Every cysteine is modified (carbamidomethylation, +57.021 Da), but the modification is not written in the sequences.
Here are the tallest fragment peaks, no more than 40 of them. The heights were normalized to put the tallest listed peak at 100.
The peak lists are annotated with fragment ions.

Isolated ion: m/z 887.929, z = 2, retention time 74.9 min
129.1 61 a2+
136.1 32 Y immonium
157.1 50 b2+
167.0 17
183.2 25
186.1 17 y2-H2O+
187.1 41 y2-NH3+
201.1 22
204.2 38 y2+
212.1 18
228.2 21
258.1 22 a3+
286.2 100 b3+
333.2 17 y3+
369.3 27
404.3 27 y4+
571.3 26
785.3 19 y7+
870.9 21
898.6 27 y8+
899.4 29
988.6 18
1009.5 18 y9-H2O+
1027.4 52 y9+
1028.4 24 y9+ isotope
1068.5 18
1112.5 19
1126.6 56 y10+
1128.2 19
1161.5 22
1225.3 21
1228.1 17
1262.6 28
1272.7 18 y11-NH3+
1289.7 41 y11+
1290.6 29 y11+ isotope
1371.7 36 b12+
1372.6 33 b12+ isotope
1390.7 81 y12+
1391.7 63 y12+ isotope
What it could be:
- VGEVTYVELLMDAEGK + a sodium ion in place of a proton (+21.982 Da) (site open) (confidence 90%)
Protein's organism: Homo sapiens
Precursor neutral mass: 1773.843 Da

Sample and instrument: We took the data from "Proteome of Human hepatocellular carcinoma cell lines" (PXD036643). The sample comes from Homo sapiens. Sample details: run type: fraction series; strain: HCCLM3; material: cultured cells; health: hepatocellular carcinoma; medium: DMEM with 10% fetal bovine serum; extract: whole-cell lysate tryptic peptides, high-pH reversed-phase fractionated; fraction: 3. Digestion was done with trypsin. The measurements used Q Exactive HF as the mass spectrometer and HCD for fragmentation. Fragment masses are of low resolution, good to about 0.5 m/z.